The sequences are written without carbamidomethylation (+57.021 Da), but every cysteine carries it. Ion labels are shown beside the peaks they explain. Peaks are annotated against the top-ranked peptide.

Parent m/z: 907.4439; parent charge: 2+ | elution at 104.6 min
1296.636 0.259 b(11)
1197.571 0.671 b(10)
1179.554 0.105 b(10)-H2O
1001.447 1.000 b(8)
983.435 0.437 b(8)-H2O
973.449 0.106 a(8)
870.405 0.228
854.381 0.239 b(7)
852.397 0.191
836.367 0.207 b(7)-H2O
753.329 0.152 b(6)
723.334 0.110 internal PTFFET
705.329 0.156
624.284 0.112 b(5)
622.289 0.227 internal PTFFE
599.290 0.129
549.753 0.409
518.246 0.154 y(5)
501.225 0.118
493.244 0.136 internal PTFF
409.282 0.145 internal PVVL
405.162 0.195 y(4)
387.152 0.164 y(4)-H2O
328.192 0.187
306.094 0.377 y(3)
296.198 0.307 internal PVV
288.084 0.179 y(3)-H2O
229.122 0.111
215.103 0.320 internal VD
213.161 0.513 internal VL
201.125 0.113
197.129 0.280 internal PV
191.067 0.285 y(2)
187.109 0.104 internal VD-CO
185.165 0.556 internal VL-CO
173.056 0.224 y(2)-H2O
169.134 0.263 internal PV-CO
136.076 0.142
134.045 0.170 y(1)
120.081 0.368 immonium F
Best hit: MPTFFETFPVVLVDGD - 99%
PTMs: none
Calculated monoisotopic mass: 1812.8644 Da
Precursor error: +4.9 ppm
Matched intensity: 82%
Bonds covered: 10 of 15
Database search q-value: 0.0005
Protein: Photosystem II CP47 reaction center protein (psbB, P56777)
Location: 359-374
Neutral mass: 1812.873 Da
Peptide ends: one end was not made by the enzyme
Order not shown by the fragments: M1-F5, P9-V10

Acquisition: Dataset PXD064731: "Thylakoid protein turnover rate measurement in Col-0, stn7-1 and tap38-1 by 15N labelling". The biological source of the sample is Arabidopsis thaliana. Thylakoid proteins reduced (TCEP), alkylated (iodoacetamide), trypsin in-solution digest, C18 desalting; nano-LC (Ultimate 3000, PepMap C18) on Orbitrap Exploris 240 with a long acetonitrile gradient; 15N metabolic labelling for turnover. Proteins were cut into peptides with trypsin. Data were collected with HCD fragmentation on Orbitrap Exploris 240.